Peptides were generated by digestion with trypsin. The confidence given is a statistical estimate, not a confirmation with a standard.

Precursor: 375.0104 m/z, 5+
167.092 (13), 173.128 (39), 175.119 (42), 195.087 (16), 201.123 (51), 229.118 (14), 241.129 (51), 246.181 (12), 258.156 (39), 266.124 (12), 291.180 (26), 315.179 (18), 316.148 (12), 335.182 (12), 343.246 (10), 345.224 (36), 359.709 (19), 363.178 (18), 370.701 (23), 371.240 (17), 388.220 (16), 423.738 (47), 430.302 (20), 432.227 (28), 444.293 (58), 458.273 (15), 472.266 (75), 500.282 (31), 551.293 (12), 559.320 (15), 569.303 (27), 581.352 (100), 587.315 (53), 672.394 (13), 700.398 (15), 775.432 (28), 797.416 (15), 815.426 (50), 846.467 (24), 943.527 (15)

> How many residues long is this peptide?
17 amino acid residues.

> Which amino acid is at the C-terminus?
Arginine (R).

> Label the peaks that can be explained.
y1 +R = 175.119 | y3 +AV = 345.224 | y4 +V = 444.293 | y5 +H = 581.352 | y5++ = 291.180 | y6++ +H = 359.709 | y7 +G = 775.432 | y7++ = 388.220 | y8 +A = 846.467 | y8++ = 423.738 | y9 +P = 943.527 | y9++ = 472.266 | y9+++ = 315.179 | b2 +TR = 258.156 | b3 +L = 371.240 | b4 +E = 500.282 | b5 +S = 587.315 | b6 +L = 700.398 | b7 +D = 815.426 | b2-NH3 = 241.129 | b5-H2O = 569.303 | b7-H2O = 797.416 | a3 = 343.246 | a5 = 559.320 | int. GH-CO = 167.092 | int. SL-CO = 173.128 | int. GH = 195.087 | int. SL = 201.123 | int. LD = 229.118 | int. AGH = 266.124 | int. SLD = 316.148 | int. PAGH = 363.178

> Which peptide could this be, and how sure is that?
TRLESLDIPAGHHVAVR
Est. probability: 0.99

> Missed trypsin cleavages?
The missed-cleavage count is 1, with no cut after R2.

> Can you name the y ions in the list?
y1, y3, y4, y5, y6, y7, y8 and y9.